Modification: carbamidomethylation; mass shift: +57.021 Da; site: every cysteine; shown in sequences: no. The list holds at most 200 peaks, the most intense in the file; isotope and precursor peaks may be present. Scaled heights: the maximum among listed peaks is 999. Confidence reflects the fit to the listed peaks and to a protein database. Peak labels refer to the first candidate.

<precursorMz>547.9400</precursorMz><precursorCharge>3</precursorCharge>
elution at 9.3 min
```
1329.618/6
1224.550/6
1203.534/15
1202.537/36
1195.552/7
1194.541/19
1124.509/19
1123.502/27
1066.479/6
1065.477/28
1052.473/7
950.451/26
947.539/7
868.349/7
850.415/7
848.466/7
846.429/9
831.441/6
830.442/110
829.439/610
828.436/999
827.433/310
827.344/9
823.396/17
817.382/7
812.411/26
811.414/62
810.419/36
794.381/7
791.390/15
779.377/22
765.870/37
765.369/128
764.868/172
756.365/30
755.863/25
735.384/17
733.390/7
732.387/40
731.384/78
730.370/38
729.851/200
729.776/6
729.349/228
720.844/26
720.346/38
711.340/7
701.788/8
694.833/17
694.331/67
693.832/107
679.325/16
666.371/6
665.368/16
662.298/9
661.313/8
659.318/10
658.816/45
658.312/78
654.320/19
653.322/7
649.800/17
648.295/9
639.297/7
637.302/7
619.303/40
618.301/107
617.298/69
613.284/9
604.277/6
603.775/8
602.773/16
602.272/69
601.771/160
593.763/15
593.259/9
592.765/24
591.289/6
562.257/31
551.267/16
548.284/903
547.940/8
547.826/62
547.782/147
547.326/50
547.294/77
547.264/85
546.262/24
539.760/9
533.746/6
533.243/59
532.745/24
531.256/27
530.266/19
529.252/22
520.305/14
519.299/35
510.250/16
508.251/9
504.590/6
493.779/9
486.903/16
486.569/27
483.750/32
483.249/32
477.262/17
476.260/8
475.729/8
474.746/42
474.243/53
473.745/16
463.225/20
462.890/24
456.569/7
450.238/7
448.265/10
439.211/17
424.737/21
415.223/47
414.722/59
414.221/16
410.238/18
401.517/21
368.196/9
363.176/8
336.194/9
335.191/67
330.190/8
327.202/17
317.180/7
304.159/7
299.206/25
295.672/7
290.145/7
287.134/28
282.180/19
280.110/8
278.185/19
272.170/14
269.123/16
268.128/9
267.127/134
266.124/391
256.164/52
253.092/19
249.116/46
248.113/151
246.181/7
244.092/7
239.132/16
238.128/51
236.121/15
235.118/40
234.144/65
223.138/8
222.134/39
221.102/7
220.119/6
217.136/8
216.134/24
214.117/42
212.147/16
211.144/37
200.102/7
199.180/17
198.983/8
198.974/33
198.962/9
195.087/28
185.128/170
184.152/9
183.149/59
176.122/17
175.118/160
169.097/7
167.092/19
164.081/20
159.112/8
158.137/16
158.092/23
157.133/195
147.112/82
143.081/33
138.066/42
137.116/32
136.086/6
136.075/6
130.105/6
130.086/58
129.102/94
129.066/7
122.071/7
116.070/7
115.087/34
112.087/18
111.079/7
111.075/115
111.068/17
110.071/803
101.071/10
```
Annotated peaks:
mz,ion
147.112,y(1) +K
234.144,y(2) +S
335.191,y(3) +T
551.267,y(5) +SE
679.325,y(6) +Q
950.451,y(8) +RD
475.729,y(8)^2
1065.477,y(9) +D
533.243,y(9)^2
1202.537,y(10) +H
601.771,y(10)^2
658.312,y(11)^2 +I
693.832,y(12)^2 +A
462.890,y(12)^3
729.349,y(13)^2 +A
486.569,y(13)^3
764.868,y(14)^2 +A
510.250,y(14)^3
185.128,b(2) +LA
256.164,b(3) +A
327.202,b(4) +A
848.466,b(8)
424.737,b(8)^2
654.320,b(12)^2
129.102,y(1)-H2O
130.086,y(1)-NH3
216.134,y(2)-H2O
317.180,y(3)-H2O
661.313,y(6)-H2O
662.298,y(6)-NH3
592.765,y(10)-H2O^2
649.800,y(11)-NH3^2
720.346,y(13)-H2O^2
755.863,y(14)-H2O^2
157.133,a(2)
299.206,a(4)
547.940,precursor^3
115.087,int(AA-CO)
143.081,int(AA)
214.117,int(AAA)
244.092,int(DQ)
253.092,int(HD)
101.071,Imm-Q
110.071,Imm-H
112.087,Imm-R-NH3
111.075,Imm-H isotope
130.105,y(1)-H2O isotope
158.137,a(2) isotope
217.136,y(2)-H2O isotope
336.194,y(3) isotope
463.225,y(12)^3 isotope
486.903,y(13)^3 isotope
533.746,y(9)^2 isotope
602.272,y(10)^2 isotope
602.773,y(10)^2 2nd isotope
658.816,y(11)^2 isotope
659.318,y(11)^2 2nd isotope
694.331,y(12)^2 isotope
694.833,y(12)^2 2nd isotope
720.844,y(13)-H2O^2 isotope
729.851,y(13)^2 isotope
756.365,y(14)-H2O^2 isotope
765.369,y(14)^2 isotope
765.870,y(14)^2 2nd isotope
1066.479,y(9) isotope
1203.534,y(10) isotope
Possible sequences: {"LAAAIHDRDQSETSK": "99%"}
PTMs: none | Formula: C67H112N22O26 | Theoretical neutral mass: 1640.8118 Da | Precursor error: -8.3 ppm | Matched intensity: 37% | Cleavages seen: 13 of 14 | From protein: Ankyrin repeat domain-containing protein 26 (ANKRD26, Q9UPS8) | Residues: 1013-1027 | Organism: Homo sapiens | Order not fixed by the main ion series: S11-E12

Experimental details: The sample derives from Homo sapiens. Recorded for this sample: strain: HEK293; material: cells; extract: total proteome; method: SILAC labelling; fraction: 10. The sample was digested using trypsin. Dissociation method: HCD.